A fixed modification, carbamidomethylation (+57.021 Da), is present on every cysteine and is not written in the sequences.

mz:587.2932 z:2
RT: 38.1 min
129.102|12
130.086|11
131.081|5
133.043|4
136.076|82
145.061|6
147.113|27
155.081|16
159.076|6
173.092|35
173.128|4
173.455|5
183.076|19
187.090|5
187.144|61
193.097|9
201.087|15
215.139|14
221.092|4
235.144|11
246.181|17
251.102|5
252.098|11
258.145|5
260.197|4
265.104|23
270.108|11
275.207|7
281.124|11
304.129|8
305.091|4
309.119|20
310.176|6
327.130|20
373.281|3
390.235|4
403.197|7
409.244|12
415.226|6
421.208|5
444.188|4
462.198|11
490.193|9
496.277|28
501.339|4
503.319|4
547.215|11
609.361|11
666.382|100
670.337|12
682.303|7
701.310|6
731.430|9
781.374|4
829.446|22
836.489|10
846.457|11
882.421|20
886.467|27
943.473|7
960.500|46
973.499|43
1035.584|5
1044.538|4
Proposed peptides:
#1 EASGYGLSYVK (0.99)
Mods: none; Mass error: +0.4 ppm; Bonds covered: 10 of 10; Source protein: Succinate--CoA ligase [ADP-forming] subunit beta (sucC, A0AA86AL55); Organism: Sulfurospirillum multivorans; Measured neutral mass: 1172.572 Da; Residues whose order the peaks leave open: none
Peaks accounted for:
129.102|12 = y1-H2O+
130.086|11 = y1-NH3+
131.081|5 = internal-AS-CO
133.043|4 = unassigned
136.076|82 = Y immonium
145.061|6 = internal-SG
147.113|27 = y1+
155.081|16 = unassigned
159.076|6 = internal-AS
173.092|35 = a2+
173.128|4 = unassigned
173.455|5 = unassigned
183.076|19 = b2-H2O+
187.090|5 = unassigned
187.144|61 = unassigned
193.097|9 = internal-GY-CO
201.087|15 = b2+
215.139|14 = unassigned
221.092|4 = internal-GY
235.144|11 = unassigned
246.181|17 = y2+
251.102|5 = internal-SY
252.098|11 = unassigned
258.145|5 = internal-GLS
260.197|4 = unassigned
265.104|23 = unassigned
270.108|11 = b3-H2O+
275.207|7 = unassigned
281.124|11 = unassigned
304.129|8 = unassigned
305.091|4 = unassigned
309.119|20 = unassigned
310.176|6 = unassigned
327.130|20 = b4-H2O+
373.281|3 = unassigned
390.235|4 = unassigned
403.197|7 = unassigned
409.244|12 = y3+
415.226|6 = y7++
421.208|5 = internal-YGLS
444.188|4 = unassigned
462.198|11 = unassigned
490.193|9 = b5-H2O+
496.277|28 = y4+
501.339|4 = unassigned
503.319|4 = unassigned
547.215|11 = b6-H2O+
609.361|11 = y5+
666.382|100 = y6+
670.337|12 = unassigned
682.303|7 = unassigned
701.310|6 = unassigned
731.430|9 = unassigned
781.374|4 = unassigned
829.446|22 = y7+
836.489|10 = unassigned
846.457|11 = unassigned
882.421|20 = unassigned
886.467|27 = y8+
943.473|7 = unassigned
960.500|46 = unassigned
973.499|43 = y9+
1035.584|5 = unassigned
1044.538|4 = y10+
Likely co-fragmented peptide: TLNDTEQLIK [z=2] - b2+ 215.139, y2+ 260.197, y3+ 373.281, y4+ 501.339, y6+ 731.430, y7+ 846.457, y8+ 960.500

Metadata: Species in the dataset: Sulfurospirillum multivorans and Sulfurospirillum cavolei NBRC 109482. Sample conditions: material: cells; extract: crude extract, short SDS gel cleanup. The proteins underwent trypsin digestion. The spectra come from Orbitrap Fusion, and fragmentation was by HCD.